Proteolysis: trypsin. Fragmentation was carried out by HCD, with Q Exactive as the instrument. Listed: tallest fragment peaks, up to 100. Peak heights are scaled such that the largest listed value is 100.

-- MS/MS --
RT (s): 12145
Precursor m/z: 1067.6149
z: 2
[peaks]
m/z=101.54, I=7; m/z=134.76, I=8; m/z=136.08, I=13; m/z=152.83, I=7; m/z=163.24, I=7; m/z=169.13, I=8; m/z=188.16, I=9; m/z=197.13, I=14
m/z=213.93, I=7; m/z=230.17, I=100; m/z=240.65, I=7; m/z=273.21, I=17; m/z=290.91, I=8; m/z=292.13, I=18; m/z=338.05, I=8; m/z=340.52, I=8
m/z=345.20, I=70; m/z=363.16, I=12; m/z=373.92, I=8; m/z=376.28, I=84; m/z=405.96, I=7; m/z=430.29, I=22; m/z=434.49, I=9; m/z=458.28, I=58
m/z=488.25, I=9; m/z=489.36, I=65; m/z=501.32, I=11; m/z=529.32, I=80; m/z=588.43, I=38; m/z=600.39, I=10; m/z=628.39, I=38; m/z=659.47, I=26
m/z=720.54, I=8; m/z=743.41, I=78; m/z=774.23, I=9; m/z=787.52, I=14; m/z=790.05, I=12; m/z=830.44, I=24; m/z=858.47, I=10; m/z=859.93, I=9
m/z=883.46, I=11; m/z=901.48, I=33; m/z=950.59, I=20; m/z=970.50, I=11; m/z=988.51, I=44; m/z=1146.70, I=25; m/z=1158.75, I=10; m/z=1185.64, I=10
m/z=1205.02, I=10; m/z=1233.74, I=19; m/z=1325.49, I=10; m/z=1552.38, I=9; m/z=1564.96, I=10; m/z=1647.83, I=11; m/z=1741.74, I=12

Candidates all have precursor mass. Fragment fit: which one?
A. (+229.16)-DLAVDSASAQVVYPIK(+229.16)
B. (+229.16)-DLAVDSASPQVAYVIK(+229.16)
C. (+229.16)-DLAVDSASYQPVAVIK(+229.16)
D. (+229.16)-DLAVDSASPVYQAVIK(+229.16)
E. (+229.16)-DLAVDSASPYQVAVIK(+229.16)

The answer is (+229.16)-DLAVDSASPVYQAVIK(+229.16), option D.

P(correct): 99%
Peaks accounted for:
136.08,imm(Y)
169.13,int PV-28
197.13,int PV
230.17,tag ion
292.13,int YQ
345.20,b1
363.16,int YQA
376.28,y1
430.29,a2
458.28,b2
488.25,int PVYQ
489.36,y2
501.32,a3
529.32,b3
588.43,y3
600.39,a4
628.39,b4
659.47,y4
743.41,b5
787.52,y5
830.44,b6
883.46,b7-18
901.48,b7
950.59,y6
970.50,b8-18
988.51,b8
1146.70,y8
1233.74,y9